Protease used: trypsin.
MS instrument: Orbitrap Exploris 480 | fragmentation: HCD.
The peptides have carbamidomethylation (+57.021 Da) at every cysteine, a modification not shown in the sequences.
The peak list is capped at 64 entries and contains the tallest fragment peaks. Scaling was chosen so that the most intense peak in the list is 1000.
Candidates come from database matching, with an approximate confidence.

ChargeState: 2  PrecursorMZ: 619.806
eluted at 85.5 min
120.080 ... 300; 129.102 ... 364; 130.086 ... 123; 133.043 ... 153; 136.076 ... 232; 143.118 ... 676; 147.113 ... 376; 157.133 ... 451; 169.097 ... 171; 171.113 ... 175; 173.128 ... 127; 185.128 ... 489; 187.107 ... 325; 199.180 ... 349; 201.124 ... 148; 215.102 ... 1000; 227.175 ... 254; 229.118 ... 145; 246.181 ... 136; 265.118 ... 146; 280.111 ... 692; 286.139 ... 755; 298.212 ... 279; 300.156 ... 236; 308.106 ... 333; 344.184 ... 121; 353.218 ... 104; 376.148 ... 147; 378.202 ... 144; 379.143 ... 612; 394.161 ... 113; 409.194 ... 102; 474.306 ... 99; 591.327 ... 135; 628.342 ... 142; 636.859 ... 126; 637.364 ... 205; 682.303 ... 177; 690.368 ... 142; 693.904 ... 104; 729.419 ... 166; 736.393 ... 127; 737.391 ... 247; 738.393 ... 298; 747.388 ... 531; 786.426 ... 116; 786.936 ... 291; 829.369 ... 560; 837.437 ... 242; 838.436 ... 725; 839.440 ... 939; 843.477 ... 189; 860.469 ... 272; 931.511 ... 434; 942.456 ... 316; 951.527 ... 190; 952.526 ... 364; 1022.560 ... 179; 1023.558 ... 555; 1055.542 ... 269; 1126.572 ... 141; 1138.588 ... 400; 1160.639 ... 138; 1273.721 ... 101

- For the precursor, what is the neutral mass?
  The value is 1237.597 Da, the product of (m/z − 1.00728) and 2.

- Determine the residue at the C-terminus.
  That is lysine (K).

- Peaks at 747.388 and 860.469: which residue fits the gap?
  Taking the difference yields 113.081, in agreement with leucine or isoleucine (L/I), residue mass 113.084.

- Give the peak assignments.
  147.11 is y1 | 409.19 is y3 | 690.37 is y6 | 747.39 is y7 | 860.47 is y8 | 931.51 is y9 | 308.11 is b2 | 379.14 is b3 | 129.10 is y1-18 | 130.09 is y1-17 | 133.04 is a1 | 280.11 is a2 | 120.08 is imm. F

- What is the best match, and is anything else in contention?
  CFAIGPAIMMK (99%)
Likely co-fragmented peptide: IALLFYADGEK/2 at m/z 620.33, with 185.13 is b2 | 298.21 is b3 | 682.30 is y6 | 829.37 is y7 | 942.46 is y8 | 1055.54 is y9 | 1126.57 is y10